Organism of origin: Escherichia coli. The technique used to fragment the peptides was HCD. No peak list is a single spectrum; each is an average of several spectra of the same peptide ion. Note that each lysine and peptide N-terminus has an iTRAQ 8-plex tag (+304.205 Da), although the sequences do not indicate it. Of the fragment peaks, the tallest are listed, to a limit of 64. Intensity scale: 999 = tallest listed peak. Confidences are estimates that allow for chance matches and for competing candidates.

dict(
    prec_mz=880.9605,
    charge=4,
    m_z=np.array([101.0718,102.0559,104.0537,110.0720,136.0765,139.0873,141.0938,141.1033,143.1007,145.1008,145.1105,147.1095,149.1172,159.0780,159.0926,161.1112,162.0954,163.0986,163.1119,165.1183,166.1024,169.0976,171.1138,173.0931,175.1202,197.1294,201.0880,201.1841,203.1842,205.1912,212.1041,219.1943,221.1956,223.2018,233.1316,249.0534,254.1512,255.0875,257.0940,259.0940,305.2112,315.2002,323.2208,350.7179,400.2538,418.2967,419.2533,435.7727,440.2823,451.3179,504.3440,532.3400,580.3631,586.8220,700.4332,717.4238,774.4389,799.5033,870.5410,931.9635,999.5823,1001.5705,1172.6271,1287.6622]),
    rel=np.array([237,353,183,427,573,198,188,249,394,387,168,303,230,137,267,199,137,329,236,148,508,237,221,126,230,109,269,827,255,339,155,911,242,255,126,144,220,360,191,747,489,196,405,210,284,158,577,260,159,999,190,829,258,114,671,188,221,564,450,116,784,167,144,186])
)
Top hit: NLPAVAELGTASGFDMELLDNGNLGHEK - probable
Modifications: only the fixed ones
Chemical formula: C139[13C]14H246N40[15N]2O50S
Bond coverage: 13 of 27
Protein match: Multidrug resistance protein MdtF (mdtF, P37637)
Protein's organism: Escherichia coli
Annotation: 102.0559: imm(E), 104.0537: imm(M), 110.0720: imm(H), 305.2112: cleaved tag, 419.2533: b1+, 451.3179: y1+, 504.3440: a2+, 532.3400: b2+, 580.3631: y2+, 586.8220: y8++, 700.4332: b4+, 717.4238: y3+, 774.4389: y4+, 799.5033: b5+, 870.5410: b6+, 999.5823: b7+, 1001.5705: y6+, 1172.6271: y8+, 1287.6622: y9+